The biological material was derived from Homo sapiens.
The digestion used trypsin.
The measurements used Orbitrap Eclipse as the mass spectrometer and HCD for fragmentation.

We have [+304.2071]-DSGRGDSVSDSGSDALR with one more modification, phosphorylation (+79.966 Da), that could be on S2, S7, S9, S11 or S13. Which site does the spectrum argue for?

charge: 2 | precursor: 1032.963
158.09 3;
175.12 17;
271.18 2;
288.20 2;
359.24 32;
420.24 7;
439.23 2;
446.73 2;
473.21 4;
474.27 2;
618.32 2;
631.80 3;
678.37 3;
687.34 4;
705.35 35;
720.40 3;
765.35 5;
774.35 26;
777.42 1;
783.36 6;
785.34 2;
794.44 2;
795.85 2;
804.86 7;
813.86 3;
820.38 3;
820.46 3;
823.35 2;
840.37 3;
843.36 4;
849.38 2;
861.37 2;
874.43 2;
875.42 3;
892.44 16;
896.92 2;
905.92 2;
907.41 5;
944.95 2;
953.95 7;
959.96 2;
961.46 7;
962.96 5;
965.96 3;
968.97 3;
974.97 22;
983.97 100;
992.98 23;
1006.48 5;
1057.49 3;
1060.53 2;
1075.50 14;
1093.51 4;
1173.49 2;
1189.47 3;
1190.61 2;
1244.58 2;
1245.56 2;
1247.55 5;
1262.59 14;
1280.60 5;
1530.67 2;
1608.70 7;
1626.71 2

Result: site S7, [+304.2071]-DSGRGDS[+79.9663]VSDSGSDALR. The modification must be on S7, not on S9, to fit y9 at 907.41 and y10 at 1006.48. The assignment to S7 agrees with y7 at 705.35, y9 at 907.41 and y10 at 1006.48, while the assignment to S11 does not. There is a fit between b4 at 720.40, b5 at 777.42 and b6 at 892.44 and S7, and none between b4 at 720.40, b5 at 777.42 and b6 at 892.44 and S2.

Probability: 99%
Explained peaks: 158.09: y1-NH3, 175.12: y1, 271.18: y2-NH3, 288.20: y2, 359.24: y3, 420.24: b1, 474.27: y4, 618.32: y6, 631.80: b10-H3PO4²⁺, 687.34: y7-H2O, 705.35: y7, 720.40: b4, 774.35: y16-H3PO4²⁺, 777.42: b5, 804.86: b14-H3PO4²⁺, 820.38: y8, 840.37: b15-H3PO4²⁺, 874.43: b6-H2O, 875.42: b6-NH3, 892.44: b6, 896.92: b16-H3PO4²⁺, 907.41: y9, 961.46: b7-H3PO4, 983.97: precursor-H3PO4²⁺, 1006.48: y10, 1060.53: b8-H3PO4, 1075.50: y11-H3PO4, 1247.55: y13-H3PO4, 1262.59: b10-H3PO4, 1608.70: b14-H3PO4